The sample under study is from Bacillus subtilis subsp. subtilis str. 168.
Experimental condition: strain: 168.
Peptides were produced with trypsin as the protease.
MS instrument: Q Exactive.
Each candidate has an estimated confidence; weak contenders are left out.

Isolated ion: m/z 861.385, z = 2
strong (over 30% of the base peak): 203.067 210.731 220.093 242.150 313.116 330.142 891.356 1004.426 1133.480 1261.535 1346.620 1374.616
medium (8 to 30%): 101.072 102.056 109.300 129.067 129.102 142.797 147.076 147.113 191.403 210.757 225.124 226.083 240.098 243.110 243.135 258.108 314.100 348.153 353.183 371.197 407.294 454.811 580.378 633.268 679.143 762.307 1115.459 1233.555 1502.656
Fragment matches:
| m/z | ion |
|---|---|
| 101.072 | imm(Q) |
| 102.056 | a1 |
| 203.067 | y2-NH3 |
| 220.093 | y2 |
| 225.124 | EI-H2O internal |
| 240.098 | EQ-H2O internal |
| 242.150 | QL internal |
| 243.110 | QN internal |
| 243.135 | EI internal |
| 258.108 | EQ internal |
| 330.142 | y3-H2O |
| 348.153 | y3 |
| 633.268 | b5 |
| 762.307 | b6 |
| 891.356 | b7 |
| 1004.426 | b8 |
| 1115.459 | b9-H2O |
| 1133.480 | b9 |
| 1261.535 | b10 |
| 1346.620 | a11 |
| 1374.616 | b11 |
| 1502.656 | b12 |
Likeliest peptide: ERMTDEEIEQLQNS
Reliability: 99%
Next best: n/a
PTMs: none
Calculated mass: 1720.7574 Da
Intensity explained: 70%
Bond coverage: 8 of 13
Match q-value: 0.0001
Observed mass: 1720.755 Da
Order taken from the database: E1-D5, N13-S14